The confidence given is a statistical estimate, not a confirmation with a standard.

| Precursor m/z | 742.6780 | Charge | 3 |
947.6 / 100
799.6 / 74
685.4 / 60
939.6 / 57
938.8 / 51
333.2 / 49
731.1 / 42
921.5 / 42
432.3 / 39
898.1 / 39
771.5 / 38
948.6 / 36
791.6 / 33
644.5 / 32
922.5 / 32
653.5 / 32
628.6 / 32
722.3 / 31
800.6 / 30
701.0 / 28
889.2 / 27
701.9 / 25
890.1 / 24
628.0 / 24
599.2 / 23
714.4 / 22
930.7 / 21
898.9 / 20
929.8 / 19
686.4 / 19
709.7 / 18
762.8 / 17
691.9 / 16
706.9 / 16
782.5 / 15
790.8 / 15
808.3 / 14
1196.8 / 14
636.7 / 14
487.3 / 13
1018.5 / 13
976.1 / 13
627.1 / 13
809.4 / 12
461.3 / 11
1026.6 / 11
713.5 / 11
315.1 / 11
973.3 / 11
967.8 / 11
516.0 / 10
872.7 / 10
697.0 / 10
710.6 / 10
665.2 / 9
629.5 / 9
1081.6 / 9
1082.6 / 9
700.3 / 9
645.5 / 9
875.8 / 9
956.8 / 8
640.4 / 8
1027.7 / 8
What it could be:
1. NM[Oxidation]VHPNVIC[Carbamidomethyl]DGC[Propionamide]NGPVVGTR [0.85]
2. another sequence or form [0.15]
Calculated monoisotopic mass: 2225.0140 Da
Precursor mass error: -0.8 ppm
Share of listed intensity explained: 48%
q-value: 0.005
Neutral mass: 2225.012 Da
Fragment assignments:
* 315.1 = y_3-H2O or y_6++
* 333.2 = y_3
* 432.3 = y_4
* 461.3 = b_8++
* 487.3 = y_9++
* 516.0 = y_10++
* 628.6 = y_6
* 629.5 = y_6 iso1
* 653.5 = y_12++
* 685.4 = y_7
* 686.4 = y_7 iso1
* 714.4 = b_12++
* 771.5 = b_13++
* 782.5 = y_8-NH3
* 799.6 = y_8
* 800.6 = y_8 iso1
* 808.3 = b_7
* 898.1 = b_16++
* 921.5 = b_8
* 922.5 = b_8 iso1
* 947.6 = b_17++
* 976.1 = b_18++
* 1026.6 = b_19++
* 1081.6 = b_9

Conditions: Organism(s): Homo sapiens. The study identifies tyrosine phosphorylation sites on p62/SQSTM1 introduced by the kinase Lck. Flag-p62 was co-expressed in HEK293T cells with either wild-type Lck or a kinase-dead Lck mutant (K273R), immunoprecipitated, and gel bands were analysed by LC-MS/MS. The sample: strain: HEK293T; material: cells; genotype: Flag-p62 with wild-type Lck overexpression; treatment: pervanadate; time: 24 h transfection, 20 min pervanadate; extract: anti-Flag immunoprecipitate, in-gel tryptic digest. The peptides result from digestion with trypsin. Spectra from LTQ Orbitrap Elite, fragmentation method CID. Fragment masses are of low resolution, good to about 0.5 m/z.